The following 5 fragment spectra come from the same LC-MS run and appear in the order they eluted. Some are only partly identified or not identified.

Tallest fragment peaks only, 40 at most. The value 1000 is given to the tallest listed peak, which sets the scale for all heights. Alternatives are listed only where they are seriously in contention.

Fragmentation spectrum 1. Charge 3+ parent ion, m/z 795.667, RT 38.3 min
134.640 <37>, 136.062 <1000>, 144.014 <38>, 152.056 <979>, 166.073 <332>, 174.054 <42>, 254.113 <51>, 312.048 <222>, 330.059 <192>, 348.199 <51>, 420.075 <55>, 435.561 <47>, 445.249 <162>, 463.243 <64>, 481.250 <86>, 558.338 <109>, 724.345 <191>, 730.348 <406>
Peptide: S[Phospho]PSGSQRPSVS[Phospho]DDTEHLVNGR
Posterior probability: 20%
Close rivals: S[Phospho]PSGSQRPS[Phospho]VSDDTEHLVNGR, 20%; S[Phospho]PSGS[Phospho]QRPSVSDDTEHLVNGR, 20%; S[Phospho]PS[Phospho]GSQRPSVSDDTEHLVNGR, 10%; something unlisted, 30%
Too few site-determining ions to place the modification firmly.
Observed mass: 2383.979 Da
Identified fragments (top candidate):
| m/z | ion |
|---|---|
| 254.11 | b3-H3PO4 |
| 348.20 | y6++ |
| 445.25 | y4 |
| 463.24 | y8++ |
| 558.34 | y5 |

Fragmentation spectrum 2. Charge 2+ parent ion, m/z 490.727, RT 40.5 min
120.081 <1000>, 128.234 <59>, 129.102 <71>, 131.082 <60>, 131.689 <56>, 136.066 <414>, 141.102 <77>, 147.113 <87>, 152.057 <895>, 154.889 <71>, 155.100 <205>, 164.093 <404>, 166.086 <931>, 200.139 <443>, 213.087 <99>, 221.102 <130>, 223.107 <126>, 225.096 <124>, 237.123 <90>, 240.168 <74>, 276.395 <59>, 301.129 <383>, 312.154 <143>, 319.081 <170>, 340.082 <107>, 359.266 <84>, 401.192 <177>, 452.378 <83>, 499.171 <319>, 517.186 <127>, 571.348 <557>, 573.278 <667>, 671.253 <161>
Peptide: unknown
Observed mass: 979.439 Da

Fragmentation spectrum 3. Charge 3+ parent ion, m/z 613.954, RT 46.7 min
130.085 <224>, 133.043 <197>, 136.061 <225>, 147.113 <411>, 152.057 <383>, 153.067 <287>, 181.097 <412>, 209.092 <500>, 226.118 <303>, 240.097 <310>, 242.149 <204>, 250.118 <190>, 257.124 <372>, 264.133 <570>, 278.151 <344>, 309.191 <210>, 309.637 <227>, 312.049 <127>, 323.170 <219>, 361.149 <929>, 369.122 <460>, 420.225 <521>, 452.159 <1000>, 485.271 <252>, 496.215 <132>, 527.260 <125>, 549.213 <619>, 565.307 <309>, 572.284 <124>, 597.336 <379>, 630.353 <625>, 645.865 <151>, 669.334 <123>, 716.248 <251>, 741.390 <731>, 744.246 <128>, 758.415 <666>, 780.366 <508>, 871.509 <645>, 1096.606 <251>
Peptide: [Gln->pyro-Glu]-QPC[Carbamidomethyl]T[Phospho]PPPQLQQQQVK
Posterior probability: 99%
PTMs: cyclisation to pyroglutamate on the N-terminus, carbamidomethylation on C3 and phosphorylation on T4 | Theoretical neutral mass: 1838.8386 Da | Bonds covered: 9 of 14 | Observed mass: 1838.840 Da
Identified fragments:
| m/z | ion |
|---|---|
| 130.09 | y1-NH3 |
| 133.04 | imm. C(cam) |
| 147.11 | y1 |
| 181.10 | a2 |
| 209.09 | b2 |
| 226.12 | internal-PQ |
| 242.15 | internal-QL |
| 257.12 | internal-QQ |
| 323.17 | internal-PPQ |
| 369.12 | b3 |
| 420.23 | internal-PPPQ |
| 452.16 | b4-H3PO4 |
| 485.27 | y4-NH3 |
| 549.21 | b5-H3PO4 |
| 597.34 | y10++ |
| 630.35 | y5 |
| 645.87 | y11++ |
| 716.25 | a6 |
| 741.39 | y6-NH3 |
| 744.25 | b6 |
| 758.42 | y6 |
| 871.51 | y7 |
| 1096.61 | y9 |

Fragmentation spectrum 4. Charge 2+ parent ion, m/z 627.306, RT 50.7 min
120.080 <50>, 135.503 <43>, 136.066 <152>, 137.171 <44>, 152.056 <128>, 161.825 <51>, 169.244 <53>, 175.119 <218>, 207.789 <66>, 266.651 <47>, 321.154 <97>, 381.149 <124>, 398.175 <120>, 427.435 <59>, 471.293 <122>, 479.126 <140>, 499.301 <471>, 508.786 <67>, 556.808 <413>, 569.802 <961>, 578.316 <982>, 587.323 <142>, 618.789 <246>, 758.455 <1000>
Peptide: not identified
Observed mass: 1252.597 Da

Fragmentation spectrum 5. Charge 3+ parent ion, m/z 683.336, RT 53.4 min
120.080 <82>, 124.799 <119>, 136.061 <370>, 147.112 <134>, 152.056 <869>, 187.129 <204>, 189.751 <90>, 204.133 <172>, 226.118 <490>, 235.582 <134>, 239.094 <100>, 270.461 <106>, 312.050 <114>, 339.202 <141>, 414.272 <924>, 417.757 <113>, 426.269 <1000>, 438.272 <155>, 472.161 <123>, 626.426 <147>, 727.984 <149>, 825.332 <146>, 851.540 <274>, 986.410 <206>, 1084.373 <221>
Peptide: no reliable match
Observed mass: 2046.986 Da

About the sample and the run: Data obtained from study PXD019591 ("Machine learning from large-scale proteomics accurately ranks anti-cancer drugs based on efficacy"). The sample derives from Homo sapiens. Conditions of this sample: material: cancer cell line. The sample was digested using trypsin. The mass spectrometer used for acquisition was Q Exactive Plus.